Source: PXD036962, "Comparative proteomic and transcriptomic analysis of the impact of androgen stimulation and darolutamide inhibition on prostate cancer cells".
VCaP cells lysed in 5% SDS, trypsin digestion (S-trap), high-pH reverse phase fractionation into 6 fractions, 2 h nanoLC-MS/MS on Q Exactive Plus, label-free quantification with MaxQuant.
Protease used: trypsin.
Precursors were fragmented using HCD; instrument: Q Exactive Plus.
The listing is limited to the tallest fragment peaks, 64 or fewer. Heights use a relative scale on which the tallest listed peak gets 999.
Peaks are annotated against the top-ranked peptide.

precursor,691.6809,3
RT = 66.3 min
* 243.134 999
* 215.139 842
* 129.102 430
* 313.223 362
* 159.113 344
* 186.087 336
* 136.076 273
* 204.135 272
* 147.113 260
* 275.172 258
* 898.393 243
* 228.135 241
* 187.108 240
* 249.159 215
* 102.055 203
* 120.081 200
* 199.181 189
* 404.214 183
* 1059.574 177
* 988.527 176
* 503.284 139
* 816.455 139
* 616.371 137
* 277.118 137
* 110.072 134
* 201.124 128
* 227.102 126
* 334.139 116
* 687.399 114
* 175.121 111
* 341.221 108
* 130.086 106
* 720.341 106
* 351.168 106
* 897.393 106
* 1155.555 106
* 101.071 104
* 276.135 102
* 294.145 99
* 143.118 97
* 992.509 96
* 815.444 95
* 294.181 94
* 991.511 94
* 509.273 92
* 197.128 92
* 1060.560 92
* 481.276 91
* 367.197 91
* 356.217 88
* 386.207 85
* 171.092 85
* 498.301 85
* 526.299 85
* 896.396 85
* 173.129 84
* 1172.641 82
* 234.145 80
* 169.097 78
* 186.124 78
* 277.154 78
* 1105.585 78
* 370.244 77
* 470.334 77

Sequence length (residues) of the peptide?
The peptide is 20 residues long.

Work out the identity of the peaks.
102.055: immonium E; 110.072: immonium H; 129.102: y(1)-H2O; 130.086: y(1)-NH3; 147.113: y(1); 159.113: a(2); 169.097: b(2)-H2O; 186.124: y(2)-H2O; 187.108: b(2); 204.135: y(2); 275.172: y(3); 386.207: y(4)-H2O; 404.214: y(4); 503.284: y(5); 616.371: y(6); 687.399: y(7); 720.341: b(14)-H2O++; 816.455: y(8); 988.527: y(10); 1059.574: y(11); 1172.641: y(12)

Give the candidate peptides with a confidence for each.
VSDDTVM[Oxidation]HLATAEALVEAGK (confident)

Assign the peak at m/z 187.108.
m/z 187.108 corresponds to b(2), i.e. the first 2 residues (VS), charge 1+.

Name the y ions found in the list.
y1, y2, y3, y4, y5, y6, y7, y8, y10, y11 and y12.